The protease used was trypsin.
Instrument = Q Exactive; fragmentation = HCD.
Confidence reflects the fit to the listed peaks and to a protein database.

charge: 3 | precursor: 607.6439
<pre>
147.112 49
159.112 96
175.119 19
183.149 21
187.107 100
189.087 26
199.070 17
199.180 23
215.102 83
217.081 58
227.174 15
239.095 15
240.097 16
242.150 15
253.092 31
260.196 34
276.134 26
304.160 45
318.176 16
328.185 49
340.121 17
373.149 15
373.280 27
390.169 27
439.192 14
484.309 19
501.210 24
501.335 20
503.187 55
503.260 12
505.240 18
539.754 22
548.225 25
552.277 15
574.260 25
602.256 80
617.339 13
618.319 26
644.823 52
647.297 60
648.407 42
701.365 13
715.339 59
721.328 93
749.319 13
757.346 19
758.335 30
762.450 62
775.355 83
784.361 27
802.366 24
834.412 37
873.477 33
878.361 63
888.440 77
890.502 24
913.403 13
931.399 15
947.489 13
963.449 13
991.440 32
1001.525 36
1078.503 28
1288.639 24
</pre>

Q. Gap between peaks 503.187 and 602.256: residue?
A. The separation is 99.069, consistent with valine (V) at residue mass 99.068.

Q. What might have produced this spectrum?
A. YSHDVLSEQNFQILK
ID confidence: 0.99

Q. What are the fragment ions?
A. 147.112: y1, 260.196: y2, 328.185: internal DVL, 340.121: internal SHD, 373.280: y3, 439.192: internal SHDV, 484.309: y4-NH3, 501.335: y4, 503.187: b4, 503.260: internal NFQI, 574.260: a5, 602.256: b5, 648.407: y5, 715.339: b6, 762.450: y6, 784.361: b7-H2O, 802.366: b7, 873.477: y7-NH3, 890.502: y7, 913.403: b8-H2O

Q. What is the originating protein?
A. Zinc finger CCCH-type antiviral protein 1 (Zc3hav1, Q8K3Y6), residues 108 to 122 (not unique: other genes encoding it, 1).

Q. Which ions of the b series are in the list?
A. b4, b5, b6 and b7.

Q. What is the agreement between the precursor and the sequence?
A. A theoretical m/z of 607.6441 puts the error at -0.3 ppm.